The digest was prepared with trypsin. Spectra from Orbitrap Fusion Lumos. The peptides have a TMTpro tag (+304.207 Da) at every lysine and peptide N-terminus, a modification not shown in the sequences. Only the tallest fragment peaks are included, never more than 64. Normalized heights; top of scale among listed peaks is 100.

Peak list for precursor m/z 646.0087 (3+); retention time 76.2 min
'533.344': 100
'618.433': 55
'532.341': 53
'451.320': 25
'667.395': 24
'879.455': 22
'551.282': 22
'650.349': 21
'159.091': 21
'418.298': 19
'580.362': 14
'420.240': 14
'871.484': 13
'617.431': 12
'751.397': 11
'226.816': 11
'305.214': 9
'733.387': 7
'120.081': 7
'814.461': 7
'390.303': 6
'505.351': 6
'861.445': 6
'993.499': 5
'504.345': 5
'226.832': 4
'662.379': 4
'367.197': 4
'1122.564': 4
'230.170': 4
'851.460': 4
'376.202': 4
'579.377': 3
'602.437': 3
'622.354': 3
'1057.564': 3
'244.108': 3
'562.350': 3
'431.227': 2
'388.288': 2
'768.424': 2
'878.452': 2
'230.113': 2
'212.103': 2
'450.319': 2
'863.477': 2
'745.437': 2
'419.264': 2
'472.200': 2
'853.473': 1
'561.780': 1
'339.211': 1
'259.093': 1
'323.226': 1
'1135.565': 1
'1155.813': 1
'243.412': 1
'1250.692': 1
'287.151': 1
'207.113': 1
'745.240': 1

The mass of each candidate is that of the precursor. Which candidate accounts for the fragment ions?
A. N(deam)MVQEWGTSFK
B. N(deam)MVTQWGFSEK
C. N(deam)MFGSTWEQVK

(B)
Matched b and y ion counts: 4 for A, 12 for B and 3 for C.

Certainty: 99%
Annotated peaks:
  451.320 y1 +K
  580.362 y2 +E
  667.395 y3 +S
  814.461 y4 +F
  871.484 y5 +G
  1057.564 y6 +W
  420.240 b1 +N(deam)
  551.282 b2 +M
  650.349 b3 +V
  751.397 b4 +T
  879.455 b5 +Q
  1122.564 b7 +WG
  562.350 y2-H2O
  853.473 y5-H2O
  733.387 b4-H2O
  861.445 b5-H2O
  622.354 a3
  851.460 a5
  120.081 immonium F
  159.091 immonium W
  305.214 cleaved tag